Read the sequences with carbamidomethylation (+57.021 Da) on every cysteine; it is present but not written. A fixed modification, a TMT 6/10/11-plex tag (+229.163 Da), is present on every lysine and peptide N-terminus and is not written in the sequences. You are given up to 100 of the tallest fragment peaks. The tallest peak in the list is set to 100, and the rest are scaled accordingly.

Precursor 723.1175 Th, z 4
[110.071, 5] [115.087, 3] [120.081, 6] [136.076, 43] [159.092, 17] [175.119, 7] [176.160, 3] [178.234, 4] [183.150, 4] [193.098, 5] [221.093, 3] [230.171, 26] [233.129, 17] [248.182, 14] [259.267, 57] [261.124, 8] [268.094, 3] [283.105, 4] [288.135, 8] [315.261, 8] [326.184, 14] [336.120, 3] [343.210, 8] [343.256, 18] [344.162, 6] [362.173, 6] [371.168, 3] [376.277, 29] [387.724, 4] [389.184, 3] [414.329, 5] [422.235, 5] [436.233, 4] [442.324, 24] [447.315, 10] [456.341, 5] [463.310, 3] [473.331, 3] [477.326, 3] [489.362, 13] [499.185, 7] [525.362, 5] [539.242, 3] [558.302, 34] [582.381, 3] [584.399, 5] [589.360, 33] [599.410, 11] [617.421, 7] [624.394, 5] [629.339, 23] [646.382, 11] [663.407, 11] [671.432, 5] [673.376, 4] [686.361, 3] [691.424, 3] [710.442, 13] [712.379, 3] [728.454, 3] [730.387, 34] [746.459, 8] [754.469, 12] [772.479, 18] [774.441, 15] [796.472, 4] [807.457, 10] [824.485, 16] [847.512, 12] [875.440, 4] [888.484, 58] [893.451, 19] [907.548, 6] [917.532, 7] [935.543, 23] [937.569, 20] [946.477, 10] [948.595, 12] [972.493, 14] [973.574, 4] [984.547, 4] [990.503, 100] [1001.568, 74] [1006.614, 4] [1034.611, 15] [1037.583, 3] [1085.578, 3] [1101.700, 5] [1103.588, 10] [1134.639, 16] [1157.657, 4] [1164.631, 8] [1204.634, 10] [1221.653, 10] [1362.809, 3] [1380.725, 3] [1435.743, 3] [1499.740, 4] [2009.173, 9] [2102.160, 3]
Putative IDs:
1. IVM(ox)GQNLYGYDWTLPYTAGGTPAR (0.99)
Formula: C129[13C]4H198N31[15N]O38S
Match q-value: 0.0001
Fragment assignments:
y1 175.119
y3 343.210
y6 558.302
y7 629.339
y8 730.387
y9 893.451
y10 990.503
y11 1103.588
y12 1204.634
b1 343.256
b2 442.324
b3 589.360
b4 646.382
b5 774.441
b6 888.484
b7 1001.568
b8 1164.631
b9 1221.653
b11 1499.740
y3-NH3 326.184
y8-H2O 712.379
y9-H2O 875.440
y10-H2O 972.493
y11-H2O 1085.578
b3-CH4SO 525.362
b4-CH4SO 582.381
b5-CH4SO 710.442
b6-CH4SO 824.485
b7-CH4SO 937.569
b7-NH3 984.547
b9-CH4SO 1157.657
b11-CH4SO 1435.743
a1 315.261
a2 414.329
a7 973.574
int(YG-CO) 193.098
int(YG) 221.093
int(PY-CO) 233.129
int(PY) 261.124
int(WT) 288.135
int(GYD) 336.120
int(PYT-H2O) 344.162
int(PYT) 362.173
int(YGYD) 499.185
Y immonium 136.076
W immonium 159.092
tag ion 230.171

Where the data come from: The specimen is from Bacillus subtilis PY79. Recorded for this sample: strain: PY79; material: mature spores; extract: high pH reversed-phase peptide fraction; fraction: 6. Protease used: trypsin. The instrument used was Orbitrap Fusion.